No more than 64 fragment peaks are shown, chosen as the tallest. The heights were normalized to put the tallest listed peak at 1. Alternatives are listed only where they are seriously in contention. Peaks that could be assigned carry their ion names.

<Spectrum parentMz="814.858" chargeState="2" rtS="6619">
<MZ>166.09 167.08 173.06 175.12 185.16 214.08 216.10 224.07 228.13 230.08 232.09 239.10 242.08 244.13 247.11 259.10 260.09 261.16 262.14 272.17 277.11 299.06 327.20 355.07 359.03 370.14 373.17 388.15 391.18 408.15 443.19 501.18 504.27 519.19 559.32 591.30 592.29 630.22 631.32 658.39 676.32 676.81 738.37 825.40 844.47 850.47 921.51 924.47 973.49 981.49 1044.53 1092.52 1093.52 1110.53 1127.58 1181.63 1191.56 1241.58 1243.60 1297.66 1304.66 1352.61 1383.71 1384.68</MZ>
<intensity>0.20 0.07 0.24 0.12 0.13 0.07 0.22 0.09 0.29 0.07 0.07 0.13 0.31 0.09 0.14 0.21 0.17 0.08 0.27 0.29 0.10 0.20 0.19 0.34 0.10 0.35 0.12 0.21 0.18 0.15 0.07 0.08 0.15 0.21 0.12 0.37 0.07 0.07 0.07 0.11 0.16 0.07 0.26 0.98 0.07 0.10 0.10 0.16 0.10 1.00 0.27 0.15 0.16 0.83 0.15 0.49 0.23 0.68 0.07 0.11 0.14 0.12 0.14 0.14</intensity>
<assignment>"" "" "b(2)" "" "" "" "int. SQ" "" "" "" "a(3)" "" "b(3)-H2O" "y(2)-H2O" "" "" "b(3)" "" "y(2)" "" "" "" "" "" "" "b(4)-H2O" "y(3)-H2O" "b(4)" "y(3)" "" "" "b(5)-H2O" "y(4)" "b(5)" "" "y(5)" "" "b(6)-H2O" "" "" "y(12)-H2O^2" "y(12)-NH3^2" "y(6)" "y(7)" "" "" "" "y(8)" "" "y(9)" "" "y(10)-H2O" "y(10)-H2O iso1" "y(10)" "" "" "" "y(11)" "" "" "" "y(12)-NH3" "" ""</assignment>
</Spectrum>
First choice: DGSQMEGVSFSLEDK
Confidence: 99%
Molecular formula: C67H105N17O28S | Calculated mass: 1627.7036 Da | Matched intensity: 58% | Cleavages seen: 12 of 14 | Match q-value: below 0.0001 | Protein match: (R)-citramalate synthase (cimA, O66682)

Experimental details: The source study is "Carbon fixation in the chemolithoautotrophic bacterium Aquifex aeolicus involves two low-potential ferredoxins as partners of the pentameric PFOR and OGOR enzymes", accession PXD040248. Source species: Aquifex aeolicus. The proteins had been digested by trypsin. For these measurements the instrument was Q Exactive and fragmentation was done by HCD.